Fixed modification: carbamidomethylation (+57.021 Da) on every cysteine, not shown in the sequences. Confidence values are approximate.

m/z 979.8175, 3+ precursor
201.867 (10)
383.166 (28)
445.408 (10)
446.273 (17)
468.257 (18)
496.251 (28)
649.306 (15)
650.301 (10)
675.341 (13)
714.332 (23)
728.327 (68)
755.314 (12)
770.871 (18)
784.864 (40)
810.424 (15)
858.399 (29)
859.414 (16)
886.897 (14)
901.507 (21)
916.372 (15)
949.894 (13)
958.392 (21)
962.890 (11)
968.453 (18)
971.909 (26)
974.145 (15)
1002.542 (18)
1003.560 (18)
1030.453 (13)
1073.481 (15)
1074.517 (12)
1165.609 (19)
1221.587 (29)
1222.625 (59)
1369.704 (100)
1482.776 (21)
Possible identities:
#1 SGTHISKEEAYDHIFGYTIINDVTAR - 0.90
PTMs: none; Monoisotopic mass: 2936.4305 Da; Share of listed intensity explained: 71%; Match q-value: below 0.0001; Source protein: Catabolic enzyme (BATR1942_02990, A0ABM5LUX2); Observed mass: 2936.431 Da; Order not shown by the fragments: S1-H4, S6-D12, N21-D22, V23-R26
What each peak is: [(383.166, "b4"), (446.273, "y4"), (468.257, "a5"), (496.251, "b5"), (675.341, "y6"), (728.327, "b13^2"), (784.864, "b14^2"), (810.424, "y14^2"), (858.399, "b15^2"), (859.414, "y15-NH3^2"), (886.897, "b16^2"), (901.507, "y8"), (968.453, "b17^2"), (974.145, "parent-NH3^3"), (1002.542, "y9"), (1165.609, "y10"), (1221.587, "y21^2"), (1222.625, "y11"), (1369.704, "y12"), (1482.776, "y13")]

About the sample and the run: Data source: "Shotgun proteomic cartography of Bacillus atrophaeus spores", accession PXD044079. Organism: Bacillus atrophaeus ATCC 9372. Spore proteins briefly migrated on SDS-PAGE, excised as a single band, trypsin digested, and analysed by LC-MS/MS on a Q Exactive HF. Experimental condition: strain: ATCC 9372; material: spores; extract: SDS-PAGE single band, trypsin digest. The proteins had been digested by trypsin. Instrument used: Q Exactive HF.